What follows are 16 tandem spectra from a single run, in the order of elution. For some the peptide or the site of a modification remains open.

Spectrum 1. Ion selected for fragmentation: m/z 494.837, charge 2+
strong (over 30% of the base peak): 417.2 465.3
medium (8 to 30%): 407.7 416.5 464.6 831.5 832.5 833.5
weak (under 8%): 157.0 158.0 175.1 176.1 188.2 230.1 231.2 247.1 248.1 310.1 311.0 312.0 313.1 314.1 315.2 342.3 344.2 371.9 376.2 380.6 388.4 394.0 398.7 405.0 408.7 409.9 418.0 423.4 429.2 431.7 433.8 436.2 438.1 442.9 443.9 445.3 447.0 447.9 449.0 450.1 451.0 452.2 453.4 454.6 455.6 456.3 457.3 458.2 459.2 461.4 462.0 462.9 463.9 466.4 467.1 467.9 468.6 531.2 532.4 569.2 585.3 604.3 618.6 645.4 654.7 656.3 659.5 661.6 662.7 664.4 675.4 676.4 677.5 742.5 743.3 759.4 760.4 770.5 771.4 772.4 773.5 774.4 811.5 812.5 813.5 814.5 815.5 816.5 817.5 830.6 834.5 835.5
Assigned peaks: nothing assigned
Interpretation: none found

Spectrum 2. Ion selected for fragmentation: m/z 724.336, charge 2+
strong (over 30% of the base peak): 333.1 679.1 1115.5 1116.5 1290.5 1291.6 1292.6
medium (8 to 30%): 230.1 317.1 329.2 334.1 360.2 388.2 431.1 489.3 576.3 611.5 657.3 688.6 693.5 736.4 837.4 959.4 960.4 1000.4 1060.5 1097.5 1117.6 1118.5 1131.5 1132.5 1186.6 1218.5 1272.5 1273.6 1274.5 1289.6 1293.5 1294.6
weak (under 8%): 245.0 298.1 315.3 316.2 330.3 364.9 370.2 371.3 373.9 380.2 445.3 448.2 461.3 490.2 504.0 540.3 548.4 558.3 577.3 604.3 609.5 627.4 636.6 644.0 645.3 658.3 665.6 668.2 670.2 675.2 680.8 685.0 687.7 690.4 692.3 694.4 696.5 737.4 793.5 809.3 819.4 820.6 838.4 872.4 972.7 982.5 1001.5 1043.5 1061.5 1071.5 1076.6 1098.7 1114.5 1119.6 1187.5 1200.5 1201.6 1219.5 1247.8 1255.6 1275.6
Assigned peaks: 333.1 (y3) | 448.2 (y4) | 872.4 (y7) | 959.4 (y8) | 1060.5 (y9) | 1131.5 (y10) | 317.1 (b1) | 388.2 (b2) | 489.3 (b3) | 576.3 (b4) | 736.4 (b5) | 837.4 (b6) | 1000.4 (b7) | 1115.5 (b8) | 1186.6 (b9) | 1273.6 (b10) | 315.3 (y3-18) | 431.1 (y4-17) | 1043.5 (y9-17) | 1114.5 (y10-17) | 370.2 (b2-18) | 558.3 (b4-18) | 819.4 (b6-18) | 982.5 (b7-18) | 1097.5 (b8-18) | 1255.6 (b10-18) | 360.2 (a2) | 461.3 (a3) | 548.4 (a4) | 490.2 (b3 M+1) | 577.3 (b4 M+1) | 737.4 (b5 M+1) | 838.4 (b6 M+1) | 960.4 (y8 M+1) | 1001.5 (b7 M+1) | 1061.5 (y9 M+1) | 1098.7 (b8-18 M+1) | 1116.5 (b8 M+1) | 1187.5 (b9 M+1) | 1274.5 (b10 M+1)
Interpretation: [TMT6plex]-SATSC[Carbamidomethyl]TYDASR
Conf.: 99%
Modified residues: a TMT 6/10/11-plex tag on the N-terminus and carbamidomethylation on C5
Chemical formula: C55[13C]4H95N16[15N]O23S
Theoretical neutral mass: 1446.6612 Da
Backbone bonds with an ion: 10 of 10
From protein: Armadillo repeat-containing protein 6 (PECAL_3P26990, A0A8J2WZS5)

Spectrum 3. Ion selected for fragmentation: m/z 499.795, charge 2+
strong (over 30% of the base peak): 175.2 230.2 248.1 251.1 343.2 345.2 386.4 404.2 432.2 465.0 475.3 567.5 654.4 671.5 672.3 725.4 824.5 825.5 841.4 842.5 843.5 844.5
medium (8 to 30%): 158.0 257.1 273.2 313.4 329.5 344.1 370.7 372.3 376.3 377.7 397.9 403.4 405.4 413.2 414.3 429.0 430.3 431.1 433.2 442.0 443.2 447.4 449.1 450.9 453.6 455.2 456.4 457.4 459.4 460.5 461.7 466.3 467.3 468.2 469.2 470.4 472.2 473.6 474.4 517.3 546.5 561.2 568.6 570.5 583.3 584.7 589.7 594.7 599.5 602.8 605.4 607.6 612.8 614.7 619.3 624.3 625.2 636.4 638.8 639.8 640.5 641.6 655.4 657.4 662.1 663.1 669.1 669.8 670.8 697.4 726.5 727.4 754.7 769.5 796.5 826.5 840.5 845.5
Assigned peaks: 175.2 (y1) | 470.4 (y4) | 567.5 (y5) | 654.4 (y6) | 345.2 (b1) | 432.2 (b2) | 725.4 (b5) | 824.5 (b6) | 636.4 (y6-18) | 414.3 (b2-18) | 404.2 (a2) | 433.2 (b2 M+1) | 568.6 (y5 M+1) | 655.4 (y6 M+1) | 726.5 (b5 M+1)
Interpretation: [TMT6plex]-DSPPVVR
Conf.: 75%
Also possible: something else [25%]

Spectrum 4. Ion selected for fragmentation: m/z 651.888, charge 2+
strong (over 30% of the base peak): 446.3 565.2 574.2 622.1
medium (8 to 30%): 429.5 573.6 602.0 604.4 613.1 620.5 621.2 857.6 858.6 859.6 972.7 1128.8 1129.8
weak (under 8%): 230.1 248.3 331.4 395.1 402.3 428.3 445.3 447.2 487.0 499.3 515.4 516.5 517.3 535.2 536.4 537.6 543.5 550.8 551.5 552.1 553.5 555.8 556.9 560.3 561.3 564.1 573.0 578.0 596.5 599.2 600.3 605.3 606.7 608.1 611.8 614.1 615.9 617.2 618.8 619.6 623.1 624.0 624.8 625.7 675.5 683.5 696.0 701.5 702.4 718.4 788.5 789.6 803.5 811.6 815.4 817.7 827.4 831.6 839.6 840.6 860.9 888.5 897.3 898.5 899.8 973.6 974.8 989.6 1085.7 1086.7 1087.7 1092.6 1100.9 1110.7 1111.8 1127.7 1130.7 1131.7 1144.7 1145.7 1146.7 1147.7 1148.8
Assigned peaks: 515.4 (y4) | 857.6 (y8) | 429.5 (y8^2) | 446.3 (b2) | 517.3 (b3) | 604.4 (b4) | 675.5 (b5) | 788.5 (b6) | 859.6 (b7) | 1128.8 (b9) | 565.2 (b9^2) | 840.6 (y8-17) | 428.3 (b2-18) | 499.3 (b3-18) | 1110.7 (b9-18) | 1111.8 (b9-17) | 972.7 (y9 or b8) | 447.2 (b2 M+1) | 605.3 (b4 M+1) | 789.6 (b6 M+1) | 858.6 (y8 M+1) | 1129.8 (b9 M+1)
Interpretation: [TMT6plex]-TDASALALRR
Conf.: 95%
Modified residues: a TMT 6/10/11-plex tag on the N-terminus
Chemical formula: C52[13C]4H100N17[15N]O17
Theoretical neutral mass: 1301.7618 Da
Backbone bonds with an ion: 7 of 9
From protein: Uncharacterized protein (PCAL00307_LOCUS18317, A0A7S4EC60)

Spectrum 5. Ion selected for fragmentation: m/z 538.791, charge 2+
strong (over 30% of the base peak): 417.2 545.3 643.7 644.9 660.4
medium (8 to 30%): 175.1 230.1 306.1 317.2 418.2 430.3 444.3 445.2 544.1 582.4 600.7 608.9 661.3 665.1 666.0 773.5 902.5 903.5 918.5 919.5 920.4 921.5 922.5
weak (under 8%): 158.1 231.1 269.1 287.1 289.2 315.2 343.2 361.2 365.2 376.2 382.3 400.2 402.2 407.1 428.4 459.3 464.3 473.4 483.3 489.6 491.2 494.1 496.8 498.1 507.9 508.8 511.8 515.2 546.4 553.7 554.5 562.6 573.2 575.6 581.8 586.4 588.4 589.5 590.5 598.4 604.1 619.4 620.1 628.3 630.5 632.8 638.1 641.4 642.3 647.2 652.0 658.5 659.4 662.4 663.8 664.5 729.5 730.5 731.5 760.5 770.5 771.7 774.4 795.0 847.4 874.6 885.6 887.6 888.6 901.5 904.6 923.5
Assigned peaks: 175.1 (y1) | 417.2 (y3) | 647.2 (y5) | 317.2 (b1) | 430.3 (b2) | 545.3 (b3) | 660.4 (b4) | 773.5 (b5) | 902.5 (b6) | 158.1 (y1-17) | 287.1 (y2-17) | 400.2 (y3-17) | 642.3 (b4-18) | 289.2 (a1) | 402.2 (a2) | 418.2 (y3 M+1) | 546.4 (b3 M+1) | 661.3 (b4 M+1) | 774.4 (b5 M+1) | 903.5 (b6 M+1)
Interpretation: [TMT6plex]-SLDDLER
Conf.: 80%
Also possible: something else [20%]

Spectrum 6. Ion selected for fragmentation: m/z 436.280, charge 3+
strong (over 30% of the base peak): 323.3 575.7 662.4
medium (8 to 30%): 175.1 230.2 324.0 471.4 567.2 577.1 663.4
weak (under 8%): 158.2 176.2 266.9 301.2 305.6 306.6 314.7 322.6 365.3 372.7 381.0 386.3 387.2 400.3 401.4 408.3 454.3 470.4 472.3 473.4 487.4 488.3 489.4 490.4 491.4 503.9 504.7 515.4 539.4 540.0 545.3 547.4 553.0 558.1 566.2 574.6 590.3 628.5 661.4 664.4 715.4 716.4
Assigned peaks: 175.1 (y1) | 503.9 (y6^2) | 301.2 (b1) | 400.3 (b2) | 547.4 (b3) | 662.4 (b4) | 567.2 (b6^2) | 158.2 (y1-17) | 515.4 (y2-17) | 401.4 (b2 M+1) | 663.4 (b4 M+1)
Interpretation: [TMT6plex]-AVFDLK[TMT6plex]R
Conf.: 90%
Modified residues: a TMT 6/10/11-plex tag on the N-terminus and a TMT 6/10/11-plex tag on K6
Chemical formula: C55[13C]8H105N13[15N]2O14
Theoretical neutral mass: 1305.8175 Da
Backbone bonds with an ion: 5 of 6
From protein: Uncharacterized protein (PCAL00307_LOCUS5797, A0A7S3ZQA9)

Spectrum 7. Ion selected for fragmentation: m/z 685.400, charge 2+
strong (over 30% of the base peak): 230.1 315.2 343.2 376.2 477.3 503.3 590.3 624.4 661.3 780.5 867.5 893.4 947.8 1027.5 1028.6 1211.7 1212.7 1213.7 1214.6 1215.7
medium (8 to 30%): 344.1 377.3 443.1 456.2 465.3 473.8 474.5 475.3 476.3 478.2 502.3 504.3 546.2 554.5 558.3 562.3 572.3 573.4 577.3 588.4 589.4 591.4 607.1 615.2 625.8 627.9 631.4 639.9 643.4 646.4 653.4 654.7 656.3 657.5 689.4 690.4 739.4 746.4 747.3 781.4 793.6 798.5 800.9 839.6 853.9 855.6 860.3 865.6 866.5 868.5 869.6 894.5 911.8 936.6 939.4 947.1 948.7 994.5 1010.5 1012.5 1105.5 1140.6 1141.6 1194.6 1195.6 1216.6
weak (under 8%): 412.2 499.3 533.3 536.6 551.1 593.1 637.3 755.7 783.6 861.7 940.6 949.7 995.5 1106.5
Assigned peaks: 376.2 (y1) | 477.3 (y2) | 624.4 (y3) | 780.5 (y5) | 867.5 (y6) | 1027.5 (y7) | 343.2 (b1) | 503.3 (b2) | 590.3 (b3) | 689.4 (b4) | 746.4 (b5) | 893.4 (b6) | 994.5 (b7) | 1010.5 (y7-17) | 572.3 (b3-18) | 315.2 (a1) | 475.3 (a2) | 562.3 (a3) | 377.3 (y1 M+1) | 478.2 (y2 M+1) | 504.3 (b2 M+1) | 573.4 (b3-18 M+1) | 591.4 (b3 M+1) | 747.3 (b5 M+1) | 781.4 (y5 M+1) | 868.5 (y6 M+1) | 894.5 (b6 M+1) | 995.5 (b7 M+1) | 1028.6 (y7 M+1)
Interpretation: [TMT6plex]-LC[Carbamidomethyl]SVGFTK[TMT6plex]
Conf.: 99%
Modified residues: a TMT 6/10/11-plex tag on the N-terminus, carbamidomethylation on C2 and a TMT 6/10/11-plex tag on K8
Chemical formula: C56[13C]8H106N12[15N]2O16S
Theoretical neutral mass: 1368.7841 Da
Backbone bonds with an ion: 7 of 7
From protein: Coronin (PECAL_1P07210, A0A8J2S457)

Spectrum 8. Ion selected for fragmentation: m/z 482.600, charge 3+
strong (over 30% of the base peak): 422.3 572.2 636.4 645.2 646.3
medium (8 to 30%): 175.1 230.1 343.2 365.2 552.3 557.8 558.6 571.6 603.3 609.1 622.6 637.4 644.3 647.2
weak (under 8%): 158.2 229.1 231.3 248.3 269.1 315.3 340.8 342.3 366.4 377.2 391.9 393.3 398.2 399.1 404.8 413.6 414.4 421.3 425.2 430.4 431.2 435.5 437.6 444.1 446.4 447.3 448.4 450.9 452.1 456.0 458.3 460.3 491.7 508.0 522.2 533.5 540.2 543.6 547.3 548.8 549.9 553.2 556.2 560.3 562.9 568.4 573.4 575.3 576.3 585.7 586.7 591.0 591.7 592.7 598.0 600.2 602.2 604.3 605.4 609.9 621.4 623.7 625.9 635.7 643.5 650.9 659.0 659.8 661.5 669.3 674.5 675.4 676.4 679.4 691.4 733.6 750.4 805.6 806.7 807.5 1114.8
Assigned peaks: nothing assigned
Interpretation: not identified

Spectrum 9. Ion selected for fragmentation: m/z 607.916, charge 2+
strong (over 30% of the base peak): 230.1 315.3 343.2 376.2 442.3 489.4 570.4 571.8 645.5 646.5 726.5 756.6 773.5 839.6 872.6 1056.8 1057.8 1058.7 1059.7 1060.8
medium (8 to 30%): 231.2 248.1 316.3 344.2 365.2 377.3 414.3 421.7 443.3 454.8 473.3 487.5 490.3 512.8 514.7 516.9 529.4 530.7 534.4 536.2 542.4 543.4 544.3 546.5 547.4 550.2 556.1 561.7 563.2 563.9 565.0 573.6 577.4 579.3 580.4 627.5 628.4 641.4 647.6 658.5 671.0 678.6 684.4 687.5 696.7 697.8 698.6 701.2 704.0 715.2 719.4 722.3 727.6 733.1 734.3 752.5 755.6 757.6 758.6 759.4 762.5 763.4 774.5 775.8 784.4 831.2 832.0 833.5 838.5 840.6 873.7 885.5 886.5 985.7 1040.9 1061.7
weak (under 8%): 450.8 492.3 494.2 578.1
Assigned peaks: 376.2 (y1) | 489.4 (y2) | 645.5 (y4) | 773.5 (y5) | 872.6 (y6) | 343.2 (b1) | 442.3 (b2) | 570.4 (b3) | 627.5 (b4) | 726.5 (b5) | 839.6 (b6) | 315.3 (a1) | 414.3 (a2) | 542.4 (a3) | 377.3 (y1 M+1) | 443.3 (b2 M+1) | 490.3 (y2 M+1) | 646.5 (y4 M+1) | 727.6 (b5 M+1) | 774.5 (y5 M+1) | 840.6 (b6 M+1) | 873.7 (y6 M+1)
Interpretation: [TMT6plex]-LVQGVLK[TMT6plex]
Conf.: 90%
Modified residues: a TMT 6/10/11-plex tag on the N-terminus and a TMT 6/10/11-plex tag on K7
Chemical formula: C51[13C]8H105N11[15N]2O13
Theoretical neutral mass: 1213.8164 Da
Backbone bonds with an ion: 6 of 6
From protein: Bola-like protein (PECAL_3P02590, A0A8J2SN00)

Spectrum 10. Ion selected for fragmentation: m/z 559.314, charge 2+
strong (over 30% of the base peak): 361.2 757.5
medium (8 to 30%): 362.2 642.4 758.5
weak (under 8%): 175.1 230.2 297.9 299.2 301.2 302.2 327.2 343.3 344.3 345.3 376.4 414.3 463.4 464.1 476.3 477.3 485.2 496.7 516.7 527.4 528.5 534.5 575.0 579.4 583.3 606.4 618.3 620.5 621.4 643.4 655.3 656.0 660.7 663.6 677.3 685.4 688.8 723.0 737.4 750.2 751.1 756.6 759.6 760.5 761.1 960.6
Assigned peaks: 175.1 (y1) | 361.2 (y2) | 476.3 (y3) | 301.2 (b1) | 414.3 (b2) | 527.4 (b3) | 642.4 (b4) | 757.5 (b5) | 344.3 (y2-17) | 362.2 (y2 M+1) | 477.3 (y3 M+1) | 643.4 (b4 M+1) | 758.5 (b5 M+1)
Interpretation: [TMT6plex]-AILDDWR
Conf.: 80%
Also possible: something else [20%]

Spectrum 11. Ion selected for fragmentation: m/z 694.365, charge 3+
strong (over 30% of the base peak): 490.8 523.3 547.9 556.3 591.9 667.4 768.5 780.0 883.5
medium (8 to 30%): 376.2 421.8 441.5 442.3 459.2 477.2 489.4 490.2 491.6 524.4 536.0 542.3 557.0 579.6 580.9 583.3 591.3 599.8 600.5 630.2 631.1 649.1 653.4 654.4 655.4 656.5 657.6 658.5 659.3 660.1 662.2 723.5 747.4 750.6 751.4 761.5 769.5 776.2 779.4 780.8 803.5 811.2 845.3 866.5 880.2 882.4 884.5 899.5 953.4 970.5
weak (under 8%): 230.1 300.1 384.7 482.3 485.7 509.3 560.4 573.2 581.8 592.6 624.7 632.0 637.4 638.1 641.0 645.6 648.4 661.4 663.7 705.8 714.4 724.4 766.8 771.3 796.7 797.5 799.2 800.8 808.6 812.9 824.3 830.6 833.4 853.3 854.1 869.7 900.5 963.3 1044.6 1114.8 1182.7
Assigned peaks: nothing assigned
Interpretation: no confident match

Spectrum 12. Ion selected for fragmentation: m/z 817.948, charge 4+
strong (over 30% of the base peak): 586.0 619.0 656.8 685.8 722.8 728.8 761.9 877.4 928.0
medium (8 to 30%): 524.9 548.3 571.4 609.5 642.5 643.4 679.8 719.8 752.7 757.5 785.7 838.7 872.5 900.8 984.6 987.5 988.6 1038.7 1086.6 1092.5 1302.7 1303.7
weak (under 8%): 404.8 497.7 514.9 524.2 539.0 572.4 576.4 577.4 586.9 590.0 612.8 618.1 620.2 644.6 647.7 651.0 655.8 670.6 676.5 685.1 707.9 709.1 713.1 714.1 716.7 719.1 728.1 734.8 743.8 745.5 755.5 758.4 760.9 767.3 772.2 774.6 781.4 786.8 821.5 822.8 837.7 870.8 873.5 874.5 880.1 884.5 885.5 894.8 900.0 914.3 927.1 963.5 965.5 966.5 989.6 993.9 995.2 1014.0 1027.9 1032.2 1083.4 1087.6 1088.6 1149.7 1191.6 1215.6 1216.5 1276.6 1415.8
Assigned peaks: nothing assigned
Interpretation: none found

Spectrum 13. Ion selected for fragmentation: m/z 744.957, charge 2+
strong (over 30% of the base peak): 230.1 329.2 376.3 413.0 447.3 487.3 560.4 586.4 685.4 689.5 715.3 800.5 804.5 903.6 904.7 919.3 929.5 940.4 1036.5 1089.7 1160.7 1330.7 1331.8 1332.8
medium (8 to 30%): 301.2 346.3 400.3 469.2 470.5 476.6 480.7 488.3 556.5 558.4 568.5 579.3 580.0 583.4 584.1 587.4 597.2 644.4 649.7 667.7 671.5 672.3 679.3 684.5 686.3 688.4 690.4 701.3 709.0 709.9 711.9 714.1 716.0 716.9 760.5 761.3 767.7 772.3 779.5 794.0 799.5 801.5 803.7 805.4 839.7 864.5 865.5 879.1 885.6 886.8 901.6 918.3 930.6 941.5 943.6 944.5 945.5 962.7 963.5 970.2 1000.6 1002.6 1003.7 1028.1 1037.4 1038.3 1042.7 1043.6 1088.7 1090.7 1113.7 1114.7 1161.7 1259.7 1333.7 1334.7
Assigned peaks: 376.3 (y1) | 447.3 (y2) | 560.4 (y3) | 689.5 (y4) | 804.5 (y5) | 903.6 (y6) | 1002.6 (y7) | 1089.7 (y8) | 1160.7 (y9) | 329.2 (b1) | 400.3 (b2) | 487.3 (b3) | 586.4 (b4) | 685.4 (b5) | 800.5 (b6) | 929.5 (b7) | 1042.7 (b8) | 1113.7 (b9) | 671.5 (y4-18) | 885.6 (y6-18) | 469.2 (b3-18) | 568.5 (b4-18) | 301.2 (a1) | 558.4 (a4) | 488.3 (b3 M+1) | 587.4 (b4 M+1) | 686.3 (b5 M+1) | 690.4 (y4 M+1) | 801.5 (b6 M+1) | 805.4 (y5 M+1) | 904.7 (y6 M+1) | 930.6 (b7 M+1) | 1003.7 (y7 M+1) | 1043.6 (b8 M+1) | 1090.7 (y8 M+1) | 1114.7 (b9 M+1) | 1161.7 (y9 M+1)
Interpretation: [TMT6plex]-VASVVDELAK[TMT6plex]
Conf.: 99%
Modified residues: a TMT 6/10/11-plex tag on the N-terminus and a TMT 6/10/11-plex tag on K10
Chemical formula: C61[13C]8H119N13[15N]2O20
Theoretical neutral mass: 1487.8965 Da
Backbone bonds with an ion: 9 of 9
From protein: Uncharacterized protein (PECAL_3P01290, A0A8J2WWI0)

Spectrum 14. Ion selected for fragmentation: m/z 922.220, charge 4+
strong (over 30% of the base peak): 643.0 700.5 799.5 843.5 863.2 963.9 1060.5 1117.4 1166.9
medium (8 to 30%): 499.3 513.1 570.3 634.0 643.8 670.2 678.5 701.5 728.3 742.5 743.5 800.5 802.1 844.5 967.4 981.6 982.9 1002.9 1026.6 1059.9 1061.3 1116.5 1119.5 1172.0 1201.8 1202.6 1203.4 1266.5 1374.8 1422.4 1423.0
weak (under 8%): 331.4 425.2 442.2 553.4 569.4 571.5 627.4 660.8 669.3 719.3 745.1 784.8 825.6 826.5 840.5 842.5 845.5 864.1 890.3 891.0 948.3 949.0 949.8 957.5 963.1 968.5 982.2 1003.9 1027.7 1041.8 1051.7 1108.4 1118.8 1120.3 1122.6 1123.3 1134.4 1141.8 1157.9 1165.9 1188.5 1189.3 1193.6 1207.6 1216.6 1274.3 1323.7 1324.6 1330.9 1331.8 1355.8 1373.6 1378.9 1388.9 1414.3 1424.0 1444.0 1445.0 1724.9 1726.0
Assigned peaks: 425.2 (y3) | 553.4 (y4) | 700.5 (y5) | 799.5 (y6) | 1026.6 (y8) | 1724.9 (y15) | 863.2 (y15^2) | 967.4 (y17^2) | 1002.9 (y18^2) | 1059.9 (y19^2) | 1116.5 (y20^2) | 1201.8 (y22^2) | 1266.5 (y23^2) | 1422.4 (y26^2) | 1119.5 (y32^3) | 331.4 (b1) | 499.3 (b3) | 570.3 (b4) | 627.4 (b5) | 742.5 (b6) | 843.5 (b7) | 643.0 (b11^2) | 1355.8 (b12) | 678.5 (b12^2) | 981.6 (b18^2) | 1122.6 (b21^2) | 1216.6 (b23^2) | 1330.9 (b25^2) | 1207.6 (b23-18^2) | 701.5 (y5 M+1) | 743.5 (b6 M+1) | 800.5 (y6 M+1) | 844.5 (b7 M+1) | 1027.7 (y8 M+1)
Interpretation: [TMT6plex]-TPAAGDTPTNEAVIDAAHPANMGLDNLVFQHLR
Conf.: 99%
Modified residues: a TMT 6/10/11-plex tag on the N-terminus
Chemical formula: C157[13C]4H254N45[15N]O51S
Theoretical neutral mass: 3684.8521 Da
Backbone bonds with an ion: 21 of 32
From protein: Tyrosinase copper-binding domain-containing protein (PECAL_1P33870, A0A8J2SFI9)

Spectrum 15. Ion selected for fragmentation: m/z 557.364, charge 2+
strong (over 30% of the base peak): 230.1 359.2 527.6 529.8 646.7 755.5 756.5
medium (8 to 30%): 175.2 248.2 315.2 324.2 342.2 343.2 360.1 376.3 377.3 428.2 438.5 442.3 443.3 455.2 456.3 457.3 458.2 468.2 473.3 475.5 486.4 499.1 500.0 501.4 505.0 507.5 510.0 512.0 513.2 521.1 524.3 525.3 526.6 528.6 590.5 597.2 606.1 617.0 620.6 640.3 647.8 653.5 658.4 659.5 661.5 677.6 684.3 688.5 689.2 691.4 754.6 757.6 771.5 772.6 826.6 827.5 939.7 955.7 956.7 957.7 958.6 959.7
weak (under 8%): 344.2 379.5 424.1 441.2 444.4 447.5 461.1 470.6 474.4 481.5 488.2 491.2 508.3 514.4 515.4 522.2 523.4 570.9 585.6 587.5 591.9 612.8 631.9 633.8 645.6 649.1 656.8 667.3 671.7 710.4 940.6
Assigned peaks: 175.2 (y1) | 359.2 (y3) | 658.4 (y6) | 771.5 (y7) | 343.2 (b1) | 456.3 (b2) | 527.6 (b3) | 755.5 (b5) | 826.6 (b6) | 939.7 (b7) | 360.1 (y3 M+1) | 528.6 (b3 M+1) | 659.5 (y6 M+1) | 756.5 (b5 M+1) | 772.6 (y7 M+1) | 827.5 (b6 M+1) | 940.6 (b7 M+1)
Interpretation: [TMT6plex]-LLALDALR
Conf.: 95%
Modified residues: a TMT 6/10/11-plex tag on the N-terminus
Chemical formula: C48[13C]4H93N12[15N]O13
Theoretical neutral mass: 1112.7120 Da
Backbone bonds with an ion: 6 of 7
From protein: Sec39 domain-containing protein (PECAL_3P16830, A0A8J2SPC7)

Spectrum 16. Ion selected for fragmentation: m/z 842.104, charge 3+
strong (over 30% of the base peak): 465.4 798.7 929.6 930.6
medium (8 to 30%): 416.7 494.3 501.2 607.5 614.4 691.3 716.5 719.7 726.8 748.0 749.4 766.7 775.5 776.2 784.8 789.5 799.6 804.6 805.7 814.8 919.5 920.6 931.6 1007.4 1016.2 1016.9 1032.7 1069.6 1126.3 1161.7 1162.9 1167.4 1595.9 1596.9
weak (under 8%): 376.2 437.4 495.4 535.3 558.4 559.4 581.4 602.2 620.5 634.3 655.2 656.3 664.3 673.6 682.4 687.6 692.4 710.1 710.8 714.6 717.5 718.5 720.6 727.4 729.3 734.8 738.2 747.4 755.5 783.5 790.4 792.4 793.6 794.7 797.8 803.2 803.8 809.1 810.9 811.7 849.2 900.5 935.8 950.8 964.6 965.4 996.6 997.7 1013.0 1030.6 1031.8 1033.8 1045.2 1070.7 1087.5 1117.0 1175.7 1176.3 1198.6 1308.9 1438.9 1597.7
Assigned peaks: 437.4 (y3) | 494.3 (y4) | 607.5 (y5) | 416.7 (y7^2) | 929.6 (y8) | 465.4 (y8^2) | 1030.6 (y9) | 1087.5 (y10) | 682.4 (y12^2) | 620.5 (b4) | 691.3 (b5) | 804.6 (b6) | 919.5 (b7) | 1032.7 (b8) | 1161.7 (b9) | 719.7 (b11^2) | 748.0 (b12^2) | 1595.9 (b13) | 798.7 (b13^2) | 1016.2 (b17^2) | 1126.3 (b19^2) | 1175.7 (b20^2) | 789.5 (b13-18^2) | 495.4 (y4 M+1) | 692.4 (b5 M+1) | 805.7 (b6 M+1) | 920.6 (b7 M+1) | 930.6 (y8 M+1) | 1033.8 (b8 M+1) | 1596.9 (b13 M+1)
Interpretation: [TMT6plex]-AFTAALDLEM[Oxidation]EGTPPQLGYVR
Conf.: 99%
Modified residues: a TMT 6/10/11-plex tag on the N-terminus and oxidation on M10
Chemical formula: C110[13C]4H179N26[15N]O35S
Theoretical neutral mass: 2523.2882 Da
Backbone bonds with an ion: 15 of 20
From protein: Redoxin domain-containing protein (PECAL_3P06880, A0A8J2X1S9)

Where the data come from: The sample was sourced from Pelagomonas calceolata. Sample details: strain: CCMP1756; material: cells; medium: Aquil synthetic seawater; mixed conditions: iron replete, deplete and resupply at high and low light, day and night, plus pooled reference; fraction: 9. The protein sample was treated with trypsin for digestion. Instrument used: LTQ Orbitrap Velos. Fragmentation used: CID. Fragments were measured at unit resolution, so match them within 0.5 m/z.